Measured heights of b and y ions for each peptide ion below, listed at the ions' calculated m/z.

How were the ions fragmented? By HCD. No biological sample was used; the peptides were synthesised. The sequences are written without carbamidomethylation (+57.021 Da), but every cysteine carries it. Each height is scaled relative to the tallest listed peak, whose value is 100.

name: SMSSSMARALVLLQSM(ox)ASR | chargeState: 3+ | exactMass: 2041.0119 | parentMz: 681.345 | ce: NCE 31
Peak m/z|Int.|Annotation
175.119|11|y1
219.080|9|b2
284.131|2|y5++
306.112|3|b3
333.188|3|y3
455.199|4|b9++
480.223|2|y4
511.742|4|b10++
561.276|6|b11++
567.255|14|y5
680.890|100|y12++
695.314|18|y6
781.905|12|b15++
808.398|12|y7
825.445|6|y15++
855.423|8|b16++
868.961|8|y16++
909.392|3|b9
912.477|36|y17++
921.482|8|y8
1020.551|4|y9
1022.476|7|b10
1121.544|10|b11
1234.628|5|b12

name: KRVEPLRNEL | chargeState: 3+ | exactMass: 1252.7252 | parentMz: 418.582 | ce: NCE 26
Peak m/z|Int.|Annotation
132.102|22|y1
192.640|1|b3++
257.161|17|b4++
285.203|2|b2
305.687|8|b5++
362.229|5|b6++
371.216|29|y6++
384.272|1|b3
440.280|6|b7++
497.301|17|b8++
513.314|17|b4
531.289|34|y4
561.823|100|b9++
563.322|11|y9++
644.373|18|y5
741.425|47|y6
870.468|1|y7
969.536|1|y8

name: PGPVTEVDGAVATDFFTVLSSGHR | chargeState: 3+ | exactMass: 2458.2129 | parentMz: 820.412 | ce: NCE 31
Peak m/z|Int.|Annotation
155.081|12|b2
175.119|13|y1
252.134|3|b3
312.178|6|y2
328.677|5|y6++
351.203|26|b4
369.199|14|y3
428.735|9|y8++
452.250|9|b5
456.231|28|y4
502.270|10|y9++
543.263|81|y5
575.804|8|y10++
581.293|15|b6
633.317|4|y11++
656.347|100|y6
680.361|22|b7
683.841|6|y12++
719.360|6|y13++
755.416|49|y7
768.894|3|y14++
795.388|16|b8
832.923|4|y16++
852.410|11|b9
856.464|83|y8
890.437|5|y17++
923.447|49|b10
1003.532|44|y9
1022.515|39|b11
1055.016|5|y20++
1093.552|16|b12
1150.600|16|y10
1181.587|3|y23++
1194.600|5|b13
1265.627|14|y11
1309.627|35|b14
1366.675|14|y12
1437.712|10|y13
1456.695|8|b15
1536.781|3|y14

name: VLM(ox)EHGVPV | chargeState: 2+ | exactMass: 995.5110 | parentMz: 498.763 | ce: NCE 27
Peak m/z|Int.|Annotation
118.086|1|y1
213.160|4|b2
215.139|100|y2
342.163|1|b6++
360.195|1|b3
391.697|3|b7++
440.223|4|b8++
449.229|2|y8++
489.238|1|b4
508.288|1|y5
626.297|3|b5
637.330|1|y6
683.318|17|b6
782.387|79|b7
784.366|11|y7
879.439|1|b8
897.450|4|y8

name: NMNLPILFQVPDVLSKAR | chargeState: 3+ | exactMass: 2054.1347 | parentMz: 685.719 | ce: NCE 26
Peak m/z|Int.|Annotation
187.629|1|y3++
246.091|18|b2
360.134|14|b3
443.261|7|y8++
461.283|1|y4
473.218|12|b4
556.825|2|y10++
630.359|5|y11++
686.901|6|y12++
743.443|3|y13++
791.969|100|y14++
848.511|13|y15++
885.515|20|y8
905.533|41|y16++
984.584|3|y9
1112.642|4|y10
1259.711|3|y11

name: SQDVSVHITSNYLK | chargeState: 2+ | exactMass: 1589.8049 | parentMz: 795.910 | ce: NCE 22
Peak m/z|Int.|Annotation
147.113|24|y1
216.098|28|b2
260.197|14|y2
331.125|46|b3
423.260|7|y3
430.193|31|b4
488.267|5|y8++
517.225|13|b5
537.303|3|y4
616.294|15|b6
624.335|15|y5
630.851|55|y11++
666.315|20|b12++
688.364|56|y12++
722.857|6|b13++
725.383|60|y6
752.394|3|y13++
753.353|37|b7
838.467|39|y7
866.437|37|b8
967.484|14|b9
975.526|100|y8
1054.516|5|b10
1074.594|24|y9
1161.626|70|y10
1168.559|9|b11
1260.695|9|y11
1331.623|18|b12
1375.722|21|y12
1444.707|32|b13

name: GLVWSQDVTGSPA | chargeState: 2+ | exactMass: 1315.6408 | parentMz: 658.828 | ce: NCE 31
Peak m/z|Int.|Annotation
171.113|7|b2
187.108|100|y2
270.181|8|b3
274.140|3|y3
432.209|3|y5
456.261|4|b4
543.293|1|b5
786.378|2|b7
861.395|3|y9
885.446|1|b8
1130.548|2|b11

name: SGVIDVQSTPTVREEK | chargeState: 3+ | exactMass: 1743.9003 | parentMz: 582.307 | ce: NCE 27
Peak m/z|Int.|Annotation
145.061|6|b2
147.113|11|y1
203.103|16|y3++
244.129|43|b3
276.155|9|y2
357.213|6|b4
429.738|3|y7++
472.240|6|b5
480.261|3|y8++
523.777|8|y9++
587.807|32|y10++
637.341|33|y11++
694.854|99|y12++
751.396|100|y13++
800.931|11|y14++
829.441|10|y15++
858.468|18|y7
1046.548|6|y9